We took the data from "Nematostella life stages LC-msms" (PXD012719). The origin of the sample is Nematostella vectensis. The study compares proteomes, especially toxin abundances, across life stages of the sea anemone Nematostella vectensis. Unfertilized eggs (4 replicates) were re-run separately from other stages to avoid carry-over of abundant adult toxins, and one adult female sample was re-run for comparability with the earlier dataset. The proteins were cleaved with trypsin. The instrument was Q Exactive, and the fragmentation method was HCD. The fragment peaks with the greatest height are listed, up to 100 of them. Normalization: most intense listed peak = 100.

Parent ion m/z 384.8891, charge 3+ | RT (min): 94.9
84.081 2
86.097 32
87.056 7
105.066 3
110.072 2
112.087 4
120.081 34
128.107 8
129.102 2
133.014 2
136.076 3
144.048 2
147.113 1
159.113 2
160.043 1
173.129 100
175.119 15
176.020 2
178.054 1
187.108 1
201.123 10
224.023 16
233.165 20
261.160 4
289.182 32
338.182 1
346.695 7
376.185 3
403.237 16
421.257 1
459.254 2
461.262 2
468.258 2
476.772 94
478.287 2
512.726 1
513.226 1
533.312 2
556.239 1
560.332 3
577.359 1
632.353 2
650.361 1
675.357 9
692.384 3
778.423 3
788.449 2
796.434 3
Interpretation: SIFLDVFRR
Reliability: firm, 99%
PTMs: none
Calculated monoisotopic mass: 1151.6451 Da
Error: +0.3 ppm
Share of listed intensity explained: 85%
Bond coverage: 7 of 8
Explained peaks:
| m/z | ion |
|---|---|
| 86.097 | L/I immonium |
| 112.087 | R-NH3 immonium |
| 120.081 | F immonium |
| 173.129 | a2 |
| 175.119 | y1 |
| 201.123 | b2 |
| 233.165 | IF-CO internal |
| 261.160 | IF internal |
| 289.182 | y4++ |
| 338.182 | y5-NH3++ |
| 346.695 | y5++ |
| 376.185 | FLD internal |
| 403.237 | y6++ |
| 461.262 | y3-NH3 |
| 468.258 | y7-NH3++ |
| 476.772 | y7++ |
| 478.287 | y3 |
| 533.312 | y8++ |
| 560.332 | y4-NH3 |
| 577.359 | y4 |
| 675.357 | y5-NH3 |
| 692.384 | y5 |
| 788.449 | y6-NH3 |